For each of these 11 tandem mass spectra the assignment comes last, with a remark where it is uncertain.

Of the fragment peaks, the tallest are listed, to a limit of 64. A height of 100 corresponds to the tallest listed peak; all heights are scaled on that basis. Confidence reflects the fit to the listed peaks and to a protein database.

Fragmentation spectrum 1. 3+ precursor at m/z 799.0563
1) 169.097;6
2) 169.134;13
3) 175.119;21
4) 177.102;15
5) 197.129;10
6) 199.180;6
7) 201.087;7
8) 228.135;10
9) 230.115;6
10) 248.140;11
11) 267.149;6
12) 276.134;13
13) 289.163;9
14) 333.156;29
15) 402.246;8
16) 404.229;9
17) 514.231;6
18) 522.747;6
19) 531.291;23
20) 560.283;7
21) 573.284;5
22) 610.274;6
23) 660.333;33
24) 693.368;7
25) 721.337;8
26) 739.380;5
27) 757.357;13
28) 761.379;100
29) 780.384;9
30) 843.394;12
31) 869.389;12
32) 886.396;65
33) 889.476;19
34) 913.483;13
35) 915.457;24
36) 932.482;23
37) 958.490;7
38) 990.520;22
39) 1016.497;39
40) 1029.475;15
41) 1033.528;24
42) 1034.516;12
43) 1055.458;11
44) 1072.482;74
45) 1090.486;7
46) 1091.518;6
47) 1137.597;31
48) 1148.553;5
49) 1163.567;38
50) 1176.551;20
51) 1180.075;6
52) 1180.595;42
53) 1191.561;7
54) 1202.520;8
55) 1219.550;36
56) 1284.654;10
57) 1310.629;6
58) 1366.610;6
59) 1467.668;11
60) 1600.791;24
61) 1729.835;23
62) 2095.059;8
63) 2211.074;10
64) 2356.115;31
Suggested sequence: (+43.01)-WAVGGLPFSSNKSRQMGGWMR
Reliability: 35%
Other possibilities: TLAIAGDATGSAAFDGSSNATLDIR, probability 20%; something unlisted, probability 45%
Ions assigned (top candidate): [(915.457, "b17-NH3^2"), (175.119, "y1"), (2095.059, "y19"), (1090.486, "y9-H2O"), (958.490, "b9"), (514.231, "b5")]

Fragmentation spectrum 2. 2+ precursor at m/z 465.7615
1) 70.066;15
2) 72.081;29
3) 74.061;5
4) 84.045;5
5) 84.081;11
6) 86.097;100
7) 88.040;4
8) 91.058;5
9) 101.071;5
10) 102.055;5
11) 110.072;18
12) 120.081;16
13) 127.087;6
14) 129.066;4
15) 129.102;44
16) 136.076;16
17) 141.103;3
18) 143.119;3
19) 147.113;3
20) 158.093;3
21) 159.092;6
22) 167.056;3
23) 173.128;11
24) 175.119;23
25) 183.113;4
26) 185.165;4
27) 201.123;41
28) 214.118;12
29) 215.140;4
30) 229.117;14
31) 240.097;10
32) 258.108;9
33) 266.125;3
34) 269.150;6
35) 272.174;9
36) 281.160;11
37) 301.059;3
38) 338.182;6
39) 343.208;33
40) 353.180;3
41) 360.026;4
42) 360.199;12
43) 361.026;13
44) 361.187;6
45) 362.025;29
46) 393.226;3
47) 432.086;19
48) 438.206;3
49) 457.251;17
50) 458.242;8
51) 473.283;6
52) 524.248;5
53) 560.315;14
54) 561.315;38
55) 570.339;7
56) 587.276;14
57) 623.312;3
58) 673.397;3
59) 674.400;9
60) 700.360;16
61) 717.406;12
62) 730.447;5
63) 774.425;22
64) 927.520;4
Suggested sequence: (+57.02)-VGFLPQGR
Reliability: 85%
Other possibilities: something unlisted, probability 15%
Ions assigned: [(86.097, "Imm-L/I"), (129.102, "a1"), (72.081, "Imm-V"), (175.119, "y1"), (774.425, "y7"), (457.251, "y4"), (120.081, "Imm-F"), (70.066, "Imm-P"), (360.199, "y3"), (214.118, "b2"), (717.406, "y6"), (570.339, "y5"), (361.187, "b3"), (101.071, "Imm-Q"), (84.045, "Imm-Q-NH3"), (158.093, "y1-NH3")]

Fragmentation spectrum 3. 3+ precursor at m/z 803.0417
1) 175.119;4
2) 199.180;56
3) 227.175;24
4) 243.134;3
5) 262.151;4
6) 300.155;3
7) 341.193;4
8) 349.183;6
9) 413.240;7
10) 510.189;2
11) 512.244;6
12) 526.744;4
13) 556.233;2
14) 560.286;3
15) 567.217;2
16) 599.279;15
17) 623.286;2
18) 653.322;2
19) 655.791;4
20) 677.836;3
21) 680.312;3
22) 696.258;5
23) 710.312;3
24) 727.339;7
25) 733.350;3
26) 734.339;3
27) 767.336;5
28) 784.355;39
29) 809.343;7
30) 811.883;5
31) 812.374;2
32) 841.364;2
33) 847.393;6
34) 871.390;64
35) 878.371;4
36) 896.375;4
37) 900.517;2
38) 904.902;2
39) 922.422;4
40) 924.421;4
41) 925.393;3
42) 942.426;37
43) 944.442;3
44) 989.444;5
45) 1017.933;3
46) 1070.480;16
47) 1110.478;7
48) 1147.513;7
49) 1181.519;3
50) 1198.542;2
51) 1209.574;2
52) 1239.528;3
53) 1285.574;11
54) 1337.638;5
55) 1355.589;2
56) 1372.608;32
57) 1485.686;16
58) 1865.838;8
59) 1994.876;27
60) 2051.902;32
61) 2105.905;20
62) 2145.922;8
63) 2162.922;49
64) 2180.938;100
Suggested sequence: LLE(+57.02)GEDAHLSSQQASGQSYSSR
Reliability: 40%
Other possibilities: LLEGE(+57.02)DAHLSSQQASGQSYSSR, probability 20%; LLEGED(+57.02)AHLSSQQASGQSYSSR, probability 10%; something unlisted, probability 30%
Ions assigned (top candidate): [(2180.938, "y20"), (871.390, "y8"), (199.180, "a2"), (2162.922, "y20-H2O"), (784.355, "y7"), (942.426, "y9"), (1372.608, "y13"), (1994.876, "y19"), (227.175, "b2"), (1070.480, "y10"), (1485.686, "y14"), (599.279, "y5"), (1285.574, "y12"), (1147.513, "y21^2"), (727.339, "y6"), (413.240, "b3"), (512.244, "y4"), (847.393, "y16^2"), (349.183, "y3"), (1337.638, "b12"), (989.444, "y19-NH3^2"), (811.883, "y15^2"), (767.336, "y7-NH3"), (175.119, "y1"), (526.744, "y10-H2O^2"), (922.422, "b8"), (924.421, "y9-H2O"), (262.151, "y2"), (734.339, "y14-H2O^2"), (710.312, "y6-NH3"), (925.393, "y9-NH3"), (733.350, "b13^2"), (1181.519, "y11-NH3"), (300.155, "LE(+57.02) internal"), (812.374, "b15^2"), (1209.574, "b11"), (1355.589, "y13-NH3"), (1198.542, "y11"), (904.902, "y17^2")]

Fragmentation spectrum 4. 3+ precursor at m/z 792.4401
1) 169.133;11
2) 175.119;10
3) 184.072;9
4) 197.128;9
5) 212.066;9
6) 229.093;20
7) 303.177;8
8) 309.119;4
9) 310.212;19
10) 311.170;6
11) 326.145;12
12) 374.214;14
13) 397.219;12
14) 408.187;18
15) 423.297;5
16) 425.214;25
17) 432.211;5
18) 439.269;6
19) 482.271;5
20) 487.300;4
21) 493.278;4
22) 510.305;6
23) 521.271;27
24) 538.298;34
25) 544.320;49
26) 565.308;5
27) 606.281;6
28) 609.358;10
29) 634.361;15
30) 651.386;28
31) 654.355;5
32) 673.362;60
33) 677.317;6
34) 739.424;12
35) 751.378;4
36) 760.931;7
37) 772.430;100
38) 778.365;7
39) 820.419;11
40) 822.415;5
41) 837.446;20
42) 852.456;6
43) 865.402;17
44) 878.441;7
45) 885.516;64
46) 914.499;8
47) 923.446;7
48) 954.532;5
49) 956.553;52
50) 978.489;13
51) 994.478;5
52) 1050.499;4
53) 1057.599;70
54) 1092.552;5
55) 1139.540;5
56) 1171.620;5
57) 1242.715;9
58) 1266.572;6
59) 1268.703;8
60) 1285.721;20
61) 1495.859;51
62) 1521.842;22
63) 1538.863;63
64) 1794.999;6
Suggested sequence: NNPVLIGEPGVGK(+43.01)TAIVEGLAQR
Reliability: 90%
Other possibilities: none
Ions assigned: [(772.430, "y7"), (1057.599, "y10"), (885.516, "y8"), (1538.863, "y15"), (673.362, "y6"), (956.553, "y9"), (544.320, "y5"), (538.298, "b5"), (651.386, "b6"), (521.271, "b5-NH3"), (425.214, "b4"), (1521.842, "y15-NH3"), (229.093, "b2"), (837.446, "b8"), (1285.721, "y12"), (310.212, "PVL internal"), (408.187, "b4-NH3"), (634.361, "b6-NH3"), (374.214, "y3"), (397.219, "a4"), (326.145, "b3"), (820.419, "b8-NH3"), (169.133, "PV-CO internal"), (609.358, "PVLIGE internal"), (175.119, "y1"), (197.128, "PV internal"), (212.066, "b2-NH3"), (1268.703, "y12-NH3"), (303.177, "y2"), (760.931, "y15-H2O^2"), (311.170, "NPV internal"), (510.305, "a5"), (423.297, "PVLI internal"), (482.271, "PGVGK(+43.01) internal"), (487.300, "y4"), (309.119, "b3-NH3")]

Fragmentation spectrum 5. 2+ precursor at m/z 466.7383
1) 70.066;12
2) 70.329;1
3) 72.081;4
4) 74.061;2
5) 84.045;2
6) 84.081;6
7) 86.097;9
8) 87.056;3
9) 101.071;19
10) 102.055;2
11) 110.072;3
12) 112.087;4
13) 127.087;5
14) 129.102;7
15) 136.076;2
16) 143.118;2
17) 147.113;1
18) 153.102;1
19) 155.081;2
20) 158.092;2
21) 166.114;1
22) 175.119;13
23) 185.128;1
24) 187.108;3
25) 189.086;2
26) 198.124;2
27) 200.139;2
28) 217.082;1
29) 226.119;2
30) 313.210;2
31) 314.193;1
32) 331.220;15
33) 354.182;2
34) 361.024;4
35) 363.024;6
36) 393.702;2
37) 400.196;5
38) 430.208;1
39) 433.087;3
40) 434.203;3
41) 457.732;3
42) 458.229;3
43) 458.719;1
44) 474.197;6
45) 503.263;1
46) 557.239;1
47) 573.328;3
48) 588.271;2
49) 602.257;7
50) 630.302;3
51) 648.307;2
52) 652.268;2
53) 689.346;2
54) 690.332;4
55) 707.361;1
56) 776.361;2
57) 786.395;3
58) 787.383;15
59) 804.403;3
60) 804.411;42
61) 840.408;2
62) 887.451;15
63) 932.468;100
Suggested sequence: (+57.02)-APGFGDRR
Reliability: 90%
Other possibilities: none
Ions assigned: [(932.468, "prec"), (804.411, "y7"), (101.071, "a1"), (787.383, "y7-NH3"), (331.220, "y2"), (175.119, "y1"), (70.066, "Imm-P"), (602.257, "b6"), (474.197, "PGFGD internal"), (690.332, "y6-NH3"), (112.087, "Imm-R-NH3"), (458.229, "prec-NH3^2"), (457.732, "prec-H2O^2"), (786.395, "y7-H2O"), (630.302, "PGFGDR internal"), (313.210, "y2-H2O"), (198.124, "a2"), (158.092, "y1-NH3"), (393.702, "y7-H2O^2"), (689.346, "y6-H2O"), (226.119, "b2"), (354.182, "y6^2"), (707.361, "y6"), (314.193, "y2-NH3"), (430.208, "b4"), (503.263, "y4")]

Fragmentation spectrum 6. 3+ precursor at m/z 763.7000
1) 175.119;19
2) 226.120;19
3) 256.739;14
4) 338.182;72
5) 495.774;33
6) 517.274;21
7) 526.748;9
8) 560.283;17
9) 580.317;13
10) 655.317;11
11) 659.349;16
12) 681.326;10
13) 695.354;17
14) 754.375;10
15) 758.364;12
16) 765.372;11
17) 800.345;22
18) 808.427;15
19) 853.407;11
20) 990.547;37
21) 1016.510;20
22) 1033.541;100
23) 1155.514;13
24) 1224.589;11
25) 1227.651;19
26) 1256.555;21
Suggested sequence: GAEDGRVDGPSNTPQLDK(+43.01)FSR
Reliability: 40%
Other possibilities: something unlisted, probability 60%
Ions assigned: [(1033.541, "y8"), (800.345, "b8"), (517.274, "y8^2"), (1256.555, "b13"), (1016.510, "y18^2"), (226.120, "PQ internal"), (175.119, "y1"), (695.354, "y5"), (808.427, "y6"), (580.317, "y4"), (1155.514, "b12")]

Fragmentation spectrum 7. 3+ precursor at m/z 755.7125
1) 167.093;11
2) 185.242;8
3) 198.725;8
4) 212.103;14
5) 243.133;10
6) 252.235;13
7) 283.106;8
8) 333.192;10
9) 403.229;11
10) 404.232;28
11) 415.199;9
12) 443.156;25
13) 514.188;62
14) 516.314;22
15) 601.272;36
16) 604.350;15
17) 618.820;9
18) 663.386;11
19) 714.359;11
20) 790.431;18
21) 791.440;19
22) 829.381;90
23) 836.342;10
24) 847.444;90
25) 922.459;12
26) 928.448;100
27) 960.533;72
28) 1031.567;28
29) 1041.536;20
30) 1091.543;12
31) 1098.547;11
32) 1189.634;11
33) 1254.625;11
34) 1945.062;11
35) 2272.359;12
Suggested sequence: EFVSRYRAEPSMPAQIEVR
Reliability: 35%
Other possibilities: something unlisted, probability 65%
Ions assigned: [(516.314, "y4"), (403.229, "y3")]

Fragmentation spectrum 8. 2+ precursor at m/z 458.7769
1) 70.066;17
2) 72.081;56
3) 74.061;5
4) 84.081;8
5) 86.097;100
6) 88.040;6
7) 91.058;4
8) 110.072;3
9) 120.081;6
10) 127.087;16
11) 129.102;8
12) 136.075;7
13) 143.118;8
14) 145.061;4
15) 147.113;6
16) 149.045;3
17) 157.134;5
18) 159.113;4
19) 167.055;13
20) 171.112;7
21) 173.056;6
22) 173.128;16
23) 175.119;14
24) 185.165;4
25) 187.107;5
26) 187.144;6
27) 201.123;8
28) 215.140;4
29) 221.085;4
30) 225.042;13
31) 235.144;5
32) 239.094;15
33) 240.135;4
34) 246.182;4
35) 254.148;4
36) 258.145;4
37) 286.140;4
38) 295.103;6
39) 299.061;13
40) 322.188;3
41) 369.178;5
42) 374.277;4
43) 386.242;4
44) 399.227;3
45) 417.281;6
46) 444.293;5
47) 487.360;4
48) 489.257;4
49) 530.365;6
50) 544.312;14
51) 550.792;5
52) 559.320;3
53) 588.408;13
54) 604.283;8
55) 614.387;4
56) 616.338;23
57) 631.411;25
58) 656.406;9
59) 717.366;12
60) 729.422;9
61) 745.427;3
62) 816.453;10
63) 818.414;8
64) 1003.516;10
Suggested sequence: DGLTIK(+43.01)VK
Reliability: 75%
Other possibilities: something unlisted, probability 25%
Ions assigned: [(86.097, "Imm-L/I"), (72.081, "Imm-V"), (631.411, "y5"), (129.102, "y1-H2O"), (84.081, "Imm-K-NH3"), (173.056, "b2"), (147.113, "y1"), (530.365, "y4"), (417.281, "y3"), (88.040, "a1"), (369.178, "b4-H2O"), (74.061, "Imm-T"), (258.145, "a3"), (286.140, "b3"), (246.182, "y2"), (145.061, "a2"), (386.242, "TIK(+43.01) internal"), (614.387, "y5-NH3")]

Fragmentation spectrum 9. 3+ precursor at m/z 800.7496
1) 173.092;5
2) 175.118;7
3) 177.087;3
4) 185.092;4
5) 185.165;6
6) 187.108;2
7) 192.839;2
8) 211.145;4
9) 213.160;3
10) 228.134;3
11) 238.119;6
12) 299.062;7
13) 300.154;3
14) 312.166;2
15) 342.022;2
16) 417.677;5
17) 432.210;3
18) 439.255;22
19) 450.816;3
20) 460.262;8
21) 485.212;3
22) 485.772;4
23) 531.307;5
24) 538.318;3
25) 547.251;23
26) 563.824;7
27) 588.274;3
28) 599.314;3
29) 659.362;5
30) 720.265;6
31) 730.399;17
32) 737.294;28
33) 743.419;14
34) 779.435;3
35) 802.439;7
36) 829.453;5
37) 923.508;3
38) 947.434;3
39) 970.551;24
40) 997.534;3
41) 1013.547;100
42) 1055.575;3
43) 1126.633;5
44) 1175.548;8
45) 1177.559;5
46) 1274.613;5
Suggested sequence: C(+57.02)YDANLPLLDVLPSVAQAGGK(+43.01)R
Reliability: 90%
Other possibilities: none
Ions assigned: [(1013.547, "y10"), (737.294, "b6"), (439.255, "PLLD internal"), (730.399, "y7"), (1175.548, "b10"), (460.262, "y4"), (175.118, "y1"), (563.824, "y11^2"), (185.165, "VL-CO internal"), (720.265, "b6-NH3"), (659.362, "y6"), (829.453, "y8"), (1274.613, "b11"), (531.307, "y5"), (1126.633, "y11"), (211.145, "LP internal"), (185.092, "PS internal"), (947.434, "b8"), (228.134, "NL internal"), (213.160, "VL internal"), (187.108, "SV internal")]

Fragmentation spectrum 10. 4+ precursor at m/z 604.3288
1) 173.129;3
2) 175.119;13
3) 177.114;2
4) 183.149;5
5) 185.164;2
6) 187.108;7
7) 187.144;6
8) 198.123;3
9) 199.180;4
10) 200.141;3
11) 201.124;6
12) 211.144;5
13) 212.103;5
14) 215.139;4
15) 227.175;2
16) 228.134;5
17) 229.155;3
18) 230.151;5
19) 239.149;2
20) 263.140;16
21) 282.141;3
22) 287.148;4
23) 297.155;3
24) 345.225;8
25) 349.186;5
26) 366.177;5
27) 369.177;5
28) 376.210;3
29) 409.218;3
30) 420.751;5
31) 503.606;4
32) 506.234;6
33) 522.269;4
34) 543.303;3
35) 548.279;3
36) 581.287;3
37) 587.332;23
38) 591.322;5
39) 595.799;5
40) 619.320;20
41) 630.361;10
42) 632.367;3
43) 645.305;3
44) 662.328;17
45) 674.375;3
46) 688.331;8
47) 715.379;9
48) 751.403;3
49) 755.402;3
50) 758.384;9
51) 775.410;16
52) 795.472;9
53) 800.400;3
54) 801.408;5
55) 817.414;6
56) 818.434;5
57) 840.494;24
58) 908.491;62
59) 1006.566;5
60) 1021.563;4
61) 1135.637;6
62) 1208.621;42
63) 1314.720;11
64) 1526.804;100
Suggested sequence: K(+43.01)AFSANLLPGVDHLPHTLDVAR
Reliability: 40%
Other possibilities: something unlisted, probability 60%
Ions assigned: [(1526.804, "y14"), (908.491, "y8"), (619.320, "PGVDHL internal"), (662.328, "b6"), (775.410, "b7"), (175.119, "y1"), (758.384, "b7-NH3"), (715.379, "y13^2"), (345.225, "y3"), (187.144, "TL-CO internal"), (506.234, "PGVDH internal"), (183.149, "LP-CO internal"), (366.177, "DHL internal"), (211.144, "LP internal"), (369.177, "PGVD internal"), (228.134, "NL internal"), (1021.563, "y9"), (215.139, "TL internal"), (199.180, "LL-CO internal"), (674.375, "y6"), (755.402, "y14-NH3^2"), (645.305, "b6-NH3"), (200.141, "NL-CO internal"), (548.279, "b5"), (227.175, "LL internal")]

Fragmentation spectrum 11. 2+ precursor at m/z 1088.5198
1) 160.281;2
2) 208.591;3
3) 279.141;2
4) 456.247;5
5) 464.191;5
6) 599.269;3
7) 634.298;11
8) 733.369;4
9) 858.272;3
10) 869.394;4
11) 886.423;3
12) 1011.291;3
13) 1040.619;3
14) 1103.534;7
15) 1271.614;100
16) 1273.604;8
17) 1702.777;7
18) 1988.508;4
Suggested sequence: SSISVDDSLPAGGQGAVGIEC(+57.02)R selected as M+1
Reliability: 60%
Other possibilities: something unlisted, probability 40%
Ions assigned: [(1271.614, "y13"), (634.298, "y5"), (1103.534, "y11"), (456.247, "b5-H2O"), (464.191, "y3"), (733.369, "y6"), (886.423, "b9-H2O")]

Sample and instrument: Sample from Pseudomonas aeruginosa BWHPSA046. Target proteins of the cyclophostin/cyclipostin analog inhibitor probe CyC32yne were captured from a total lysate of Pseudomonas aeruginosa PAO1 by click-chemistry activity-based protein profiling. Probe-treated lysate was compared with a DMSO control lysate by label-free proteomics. Protein cleavage by trypsin. Mass spectrometer: Q Exactive Plus. Processing: isotope clusters collapsed and converted to charge 1; other peaks left as measured.